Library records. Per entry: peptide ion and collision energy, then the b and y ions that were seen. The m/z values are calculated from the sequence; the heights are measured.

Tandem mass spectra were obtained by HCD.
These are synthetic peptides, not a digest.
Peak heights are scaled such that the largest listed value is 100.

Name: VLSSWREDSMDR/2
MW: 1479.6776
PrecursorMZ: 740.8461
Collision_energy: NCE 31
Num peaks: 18
175.12 100 y(1)
213.16 24 b(2)
290.15 4 y(2)
300.19 4 b(3)
421.19 3 y(3)
508.22 81 y(4)
547.74 3 y(8)++
591.25 4 y(9)++
623.25 10 y(5)
634.77 8 y(10)++
691.31 4 y(11)++
729.40 4 b(6)
752.29 13 y(6)
858.45 5 b(7)
973.47 66 b(8)
1060.51 4 b(9)
1191.55 5 b(10)
1306.57 52 b(11)

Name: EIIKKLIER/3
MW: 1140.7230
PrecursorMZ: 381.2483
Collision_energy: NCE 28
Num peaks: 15
175.12 38 y(1)
209.13 8 y(3)++
243.13 8 b(2)
265.67 5 y(4)++
304.16 48 y(2)
329.72 15 y(5)++
393.76 73 y(6)++
417.25 100 y(3)
450.31 62 y(7)++
484.31 2 b(4)
506.85 8 y(8)++
530.33 60 y(4)
612.41 2 b(5)
658.42 62 y(5)
786.52 8 y(6)

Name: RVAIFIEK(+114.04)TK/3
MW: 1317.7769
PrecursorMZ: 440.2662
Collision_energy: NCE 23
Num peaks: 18
147.11 4 y(1)
248.16 10 y(2)
294.19 5 b(5)++
310.17 4 y(4)++
327.21 9 b(3)
350.73 5 b(6)++
366.72 20 y(5)++
440.25 26 y(6)++
440.30 57 b(4)
490.30 24 y(3)
536.32 4 b(8)++
586.84 1 b(9)++
587.37 100 b(5)
619.34 88 y(4)
700.45 18 b(6)
732.43 35 y(5)
829.49 3 b(7)
879.49 5 y(6)

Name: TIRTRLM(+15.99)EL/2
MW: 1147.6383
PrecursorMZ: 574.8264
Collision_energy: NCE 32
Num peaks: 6
132.10 50 y(1)
215.14 75 b(2)
314.70 75 b(5)++
371.24 75 b(3)
509.28 100 b(8)++
778.41 75 y(6)

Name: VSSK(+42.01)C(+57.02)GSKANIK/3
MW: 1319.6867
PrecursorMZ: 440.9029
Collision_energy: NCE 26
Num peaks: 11
147.11 5 y(1)
187.11 6 b(2)
260.20 2 y(2)
374.24 1 y(3)
439.23 3 y(8)++
445.28 2 y(4)
524.28 10 y(9)++
567.80 41 y(10)++
611.32 100 y(11)++
717.43 5 y(7)
877.46 10 y(8)

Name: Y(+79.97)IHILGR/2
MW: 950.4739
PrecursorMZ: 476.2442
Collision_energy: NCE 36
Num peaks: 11
175.12 25 y(1)
232.14 22 y(2)
298.19 99 y(5)++
345.22 78 y(3)
354.73 5 y(6)++
357.12 4 b(2)
458.31 100 y(4)
494.18 47 b(3)
595.37 69 y(5)
607.26 6 b(4)
708.45 3 y(6)

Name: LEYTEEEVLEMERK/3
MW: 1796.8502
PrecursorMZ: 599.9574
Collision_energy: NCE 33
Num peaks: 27
147.11 12 y(1)
243.13 100 b(2)
303.21 24 y(2)
346.67 3 y(5)++
403.22 8 y(6)++
406.20 4 b(3)
432.26 14 y(3)
452.75 4 y(7)++
507.24 2 b(4)
517.27 7 y(8)++
563.30 45 y(4)
581.79 21 y(9)++
636.29 2 b(5)
646.31 31 y(10)++
692.34 74 y(5)
696.84 57 y(11)++
765.33 2 b(6)
778.37 72 y(12)++
805.42 96 y(6)
842.89 19 y(13)++
894.37 3 b(7)
904.49 45 y(7)
993.44 3 b(8)
1033.53 32 y(8)
1162.58 31 y(9)
1291.62 24 y(10)
1392.67 11 y(11)

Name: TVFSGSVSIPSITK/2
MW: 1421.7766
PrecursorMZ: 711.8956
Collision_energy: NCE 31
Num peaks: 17
147.11 2 y(1)
201.12 49 b(2)
248.16 10 y(2)
348.19 7 b(3)
361.24 3 y(3)
435.22 2 b(4)
448.28 3 y(4)
545.33 100 y(5)
611.84 2 y(12)++
658.41 11 y(6)
678.35 2 b(7)
745.45 37 y(7)
844.51 14 y(8)
931.55 11 y(9)
988.57 30 y(10)
1075.60 33 y(11)
1222.67 33 y(12)